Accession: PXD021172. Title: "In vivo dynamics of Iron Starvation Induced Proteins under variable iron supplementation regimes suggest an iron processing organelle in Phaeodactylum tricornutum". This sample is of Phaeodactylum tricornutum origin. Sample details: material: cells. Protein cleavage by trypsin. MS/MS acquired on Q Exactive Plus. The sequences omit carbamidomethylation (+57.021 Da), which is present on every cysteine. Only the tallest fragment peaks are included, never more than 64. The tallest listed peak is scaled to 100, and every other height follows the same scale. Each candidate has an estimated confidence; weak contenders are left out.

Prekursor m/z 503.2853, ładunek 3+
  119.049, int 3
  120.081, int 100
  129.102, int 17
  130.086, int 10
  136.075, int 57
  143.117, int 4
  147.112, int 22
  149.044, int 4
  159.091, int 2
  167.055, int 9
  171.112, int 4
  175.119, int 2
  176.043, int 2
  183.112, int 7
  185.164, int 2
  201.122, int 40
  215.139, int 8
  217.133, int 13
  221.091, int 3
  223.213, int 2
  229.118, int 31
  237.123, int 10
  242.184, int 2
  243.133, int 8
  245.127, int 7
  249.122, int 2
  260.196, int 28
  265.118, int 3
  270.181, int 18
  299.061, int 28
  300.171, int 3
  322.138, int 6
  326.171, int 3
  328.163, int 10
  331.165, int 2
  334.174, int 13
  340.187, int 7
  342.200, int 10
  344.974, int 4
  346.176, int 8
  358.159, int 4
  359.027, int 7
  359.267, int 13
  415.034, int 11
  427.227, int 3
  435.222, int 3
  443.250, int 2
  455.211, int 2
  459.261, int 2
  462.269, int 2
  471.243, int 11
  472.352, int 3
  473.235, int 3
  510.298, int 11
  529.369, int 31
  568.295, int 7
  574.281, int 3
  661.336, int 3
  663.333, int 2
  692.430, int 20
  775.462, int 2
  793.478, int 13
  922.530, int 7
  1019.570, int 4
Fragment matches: {"147.112": "y1", "260.196": "y2", "359.267": "y3", "472.352": "y4", "529.369": "y5", "692.430": "y6", "793.478": "y7", "229.118": "b2", "342.200": "b3", "471.243": "b4", "568.295": "b5", "129.102": "y1-H2O", "130.086": "y1-NH3", "242.184": "y2-H2O", "775.462": "y7-H2O", "922.530": "y8-H2O", "462.269": "y8-NH3^2", "510.298": "y9-H2O^2", "201.122": "a2", "443.250": "a4", "143.117": "internal-GL-CO", "171.112": "internal-GL", "215.139": "internal-IE-CO", "217.133": "internal-PF-CO", "221.091": "internal-YG", "237.123": "internal-TY-CO", "243.133": "internal-IE", "245.127": "internal-PF", "249.122": "internal-FT", "265.118": "internal-TY", "270.181": "internal-GLV", "322.138": "internal-TYG", "328.163": "internal-PFT-H2O", "334.174": "internal-YGL", "340.187": "internal-IEP", "346.176": "internal-PFT", "358.159": "internal-DIE", "435.222": "internal-TYGL", "455.211": "internal-DIEP", "120.081": "imm F", "136.075": "imm Y"}
Candidate sequences:
* LDIEPFTYGLVLK | 99%
Elemental formula: C73H114N14O20
Calculated monoisotopic mass: 1506.8334 Da
Bond coverage: 11 of 12
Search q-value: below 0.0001
Taxon: Phaeodactylum tricornutum
Neutral mass: 1506.834 Da